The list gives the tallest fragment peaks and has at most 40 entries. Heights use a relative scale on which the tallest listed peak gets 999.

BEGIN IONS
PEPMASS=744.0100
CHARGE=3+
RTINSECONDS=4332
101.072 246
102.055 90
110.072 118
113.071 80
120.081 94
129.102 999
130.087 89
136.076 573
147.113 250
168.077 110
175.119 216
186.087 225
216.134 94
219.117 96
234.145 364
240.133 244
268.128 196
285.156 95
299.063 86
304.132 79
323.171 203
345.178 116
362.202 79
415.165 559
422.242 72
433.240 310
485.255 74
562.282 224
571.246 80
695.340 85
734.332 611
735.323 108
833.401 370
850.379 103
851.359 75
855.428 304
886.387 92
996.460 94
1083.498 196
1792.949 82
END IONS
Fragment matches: 101.072: a(1), 102.055: Imm-E, 129.102: y(1)-H2O, 130.087: y(1)-NH3, 136.076: Imm-Y, 147.113: y(1), 168.077: b(2)-H2O, 186.087: b(2), 216.134: y(2)-H2O, 234.145: y(2), 268.128: b(3)-NH3, 285.156: b(3), 304.132: internal GVM[Oxidation], 345.178: y(3)-NH3, 362.202: y(3), 415.165: b(4)-NH3, 433.240: y(4), 562.282: y(5), 734.332: y(7), 833.401: y(8), 850.379: y(16)^2+, 886.387: b(9)-H2O, 996.460: y(9), 1083.498: y(10)
What it could be:
* QGVM[Oxidation]VGMGQKDSYVGDEAQSK [0.99]
Cleavages seen: 12 of 20 | Order not shown by the fragments: Q1-G2, M4-V5, G6-D11, G15-D16

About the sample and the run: The sample analysed here came from Homo sapiens. The sample: material: peripheral blood mononuclear cells; treatment: untreated control; extract: nuclear proteins; method: Q Exactive LC-MS/MS. Fragmentation type: HCD.